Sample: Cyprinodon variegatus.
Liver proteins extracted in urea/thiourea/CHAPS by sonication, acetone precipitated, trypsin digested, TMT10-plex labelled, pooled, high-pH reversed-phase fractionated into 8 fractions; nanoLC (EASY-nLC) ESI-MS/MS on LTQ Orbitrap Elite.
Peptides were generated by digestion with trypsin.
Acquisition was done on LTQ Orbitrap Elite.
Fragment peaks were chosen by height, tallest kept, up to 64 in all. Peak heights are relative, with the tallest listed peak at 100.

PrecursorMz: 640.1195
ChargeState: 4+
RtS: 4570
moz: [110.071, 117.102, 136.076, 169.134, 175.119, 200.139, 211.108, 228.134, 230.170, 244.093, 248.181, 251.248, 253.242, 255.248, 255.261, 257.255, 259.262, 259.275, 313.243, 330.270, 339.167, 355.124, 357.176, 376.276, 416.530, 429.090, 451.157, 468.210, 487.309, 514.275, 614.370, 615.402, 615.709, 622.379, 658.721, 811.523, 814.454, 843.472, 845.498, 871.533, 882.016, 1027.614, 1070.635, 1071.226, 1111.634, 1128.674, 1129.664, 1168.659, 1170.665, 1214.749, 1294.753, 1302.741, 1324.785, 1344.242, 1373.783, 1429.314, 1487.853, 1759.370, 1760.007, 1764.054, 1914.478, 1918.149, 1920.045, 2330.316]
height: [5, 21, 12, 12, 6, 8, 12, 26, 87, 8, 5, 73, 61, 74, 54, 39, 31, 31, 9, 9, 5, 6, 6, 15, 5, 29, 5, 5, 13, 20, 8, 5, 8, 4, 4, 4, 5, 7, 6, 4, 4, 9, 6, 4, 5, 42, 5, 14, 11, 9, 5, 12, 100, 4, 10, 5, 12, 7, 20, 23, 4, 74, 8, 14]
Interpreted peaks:
* 175.12 = y1
* 514.28 = y5
* 871.53 = y6
* 1027.61 = y8
* 1128.67 = y9
* 614.37 = y10^2+
* 1324.79 = y11
* 1487.85 = y12
* 615.71 = y13^3+
* 658.72 = y14^3+
* 2330.32 = y17
* 228.13 = b2
* 357.18 = b3
* 1111.63 = y9-NH3
* 211.11 = b2-NH3
* 339.17 = b3-H2O
* 200.14 = a2
* 615.40 = TGVK[+229.1629] internal
* 811.52 = PVTGVK[+229.1629] internal
* 136.08 = imm Y
* 230.17 = tag ion
First choice: VQENLEK[+229.1629]YPVTGVK[+229.1629]PANGR
Conf.: 0.99
Not ruled out: none
Molecular formula: C108[13C]8H191N29[15N]2O33
Monoisotopic mass: 2556.4430 Da
Matched intensity: 34%
Protein match: Hexose-6-phosphate dehydrogenase (glucose 1-dehydrogenase) (A0A3Q2CHZ9)
Protein positions: 760-778
Organism: Cyprinodon variegatus
Observed mass: 2556.449 Da
Order taken from the database: V1-Q2, N4-L5, G12-V13, P15-G18